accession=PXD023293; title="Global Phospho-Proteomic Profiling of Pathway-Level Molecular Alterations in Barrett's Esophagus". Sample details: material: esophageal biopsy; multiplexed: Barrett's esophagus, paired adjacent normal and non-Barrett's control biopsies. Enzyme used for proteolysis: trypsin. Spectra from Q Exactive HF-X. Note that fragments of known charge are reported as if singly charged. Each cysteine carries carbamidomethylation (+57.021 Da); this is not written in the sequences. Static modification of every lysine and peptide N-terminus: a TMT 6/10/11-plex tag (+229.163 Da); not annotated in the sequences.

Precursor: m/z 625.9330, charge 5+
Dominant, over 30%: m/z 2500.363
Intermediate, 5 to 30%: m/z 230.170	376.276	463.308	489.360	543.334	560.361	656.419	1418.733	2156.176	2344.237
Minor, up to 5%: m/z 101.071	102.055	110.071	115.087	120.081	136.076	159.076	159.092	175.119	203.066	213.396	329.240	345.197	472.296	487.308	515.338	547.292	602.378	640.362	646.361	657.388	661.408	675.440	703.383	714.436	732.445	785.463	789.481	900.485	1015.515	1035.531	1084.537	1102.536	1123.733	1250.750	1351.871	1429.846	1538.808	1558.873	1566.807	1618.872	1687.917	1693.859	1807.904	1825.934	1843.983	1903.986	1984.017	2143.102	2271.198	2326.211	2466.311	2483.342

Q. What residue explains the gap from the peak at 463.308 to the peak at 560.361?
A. With a residue mass of 97.053, proline (P) matches the gap of 97.053.

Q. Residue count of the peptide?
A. Peptide length = 24 residues.

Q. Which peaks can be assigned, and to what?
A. 376.276 -> y1; 463.308 -> y2; 560.361 -> y3; 661.408 -> y4; 732.445 -> y5; 472.296 -> b2; 543.334 -> b3; 656.419 -> b4; 785.463 -> b5; 900.485 -> b6; 1015.515 -> b7; 1102.536 -> b8; 1558.873 -> b10; 1687.917 -> b11; 1903.986 -> b13; 714.436 -> y5-H2O; 1084.537 -> b8-H2O; 515.338 -> a3; 703.383 -> KETD internal; 102.055 -> imm E; 230.170 -> intact tag

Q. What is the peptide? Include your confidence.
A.
1. LEAIEDDSVKETDSSSASAATPSK (confidence 99%)

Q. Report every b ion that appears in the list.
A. b2, b3, b4, b5, b6, b7, b8, b10, b11 and b13.

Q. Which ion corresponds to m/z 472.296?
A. The ion b2 accounts for m/z 472.296: the first 2 residues (LE), charge 1+.

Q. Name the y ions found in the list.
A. y1, y2, y3, y4 and y5.

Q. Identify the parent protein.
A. Ubiquitin carboxyl-terminal hydrolase 14 (USP14, P54578), residues 215 to 238.